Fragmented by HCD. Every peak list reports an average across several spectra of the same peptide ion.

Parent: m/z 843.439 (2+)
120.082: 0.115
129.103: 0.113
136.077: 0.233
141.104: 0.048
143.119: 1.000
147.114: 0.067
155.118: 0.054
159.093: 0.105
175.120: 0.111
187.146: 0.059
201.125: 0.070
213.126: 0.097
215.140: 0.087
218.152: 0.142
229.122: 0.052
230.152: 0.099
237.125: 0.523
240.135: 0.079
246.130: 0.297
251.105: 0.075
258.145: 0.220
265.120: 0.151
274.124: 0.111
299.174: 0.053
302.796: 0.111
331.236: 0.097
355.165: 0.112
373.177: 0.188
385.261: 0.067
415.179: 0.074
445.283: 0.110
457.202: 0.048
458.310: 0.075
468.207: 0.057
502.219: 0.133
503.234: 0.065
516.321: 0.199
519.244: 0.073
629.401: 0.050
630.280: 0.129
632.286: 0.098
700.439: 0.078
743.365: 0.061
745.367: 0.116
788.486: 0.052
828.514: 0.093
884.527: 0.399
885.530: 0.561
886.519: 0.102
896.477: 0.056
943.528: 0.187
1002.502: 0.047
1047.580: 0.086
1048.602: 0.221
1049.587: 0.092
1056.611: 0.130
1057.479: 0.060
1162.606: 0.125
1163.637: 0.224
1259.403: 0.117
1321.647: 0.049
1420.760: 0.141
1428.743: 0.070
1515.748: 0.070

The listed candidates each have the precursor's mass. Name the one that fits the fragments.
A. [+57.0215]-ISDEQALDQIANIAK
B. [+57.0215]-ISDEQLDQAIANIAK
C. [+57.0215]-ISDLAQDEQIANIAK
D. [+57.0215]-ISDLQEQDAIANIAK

Candidate B: [+57.0215]-ISDEQLDQAIANIAK. Ion types: b and y; matched: 14 for A, 17 for B, 12 for C and 14 for D.

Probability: 99%
Interpreted peaks: 129.103 [y1-H2O], 143.119 [a1], 147.114 [y1], 201.125 [y2-NH3], 218.152 [y2], 230.152 [a2], 240.135 [b2-H2O], 258.145 [b2], 299.174 [internal IAN], 331.236 [y3], 355.165 [b3-H2O], 373.177 [b3], 445.283 [y4], 502.219 [b4], 516.321 [y5], 629.401 [y6], 630.280 [b5], 700.439 [y7], 743.365 [b6], 828.514 [y8], 943.528 [y9], 1056.611 [y10], 1057.479 [b9], 1428.743 [y13]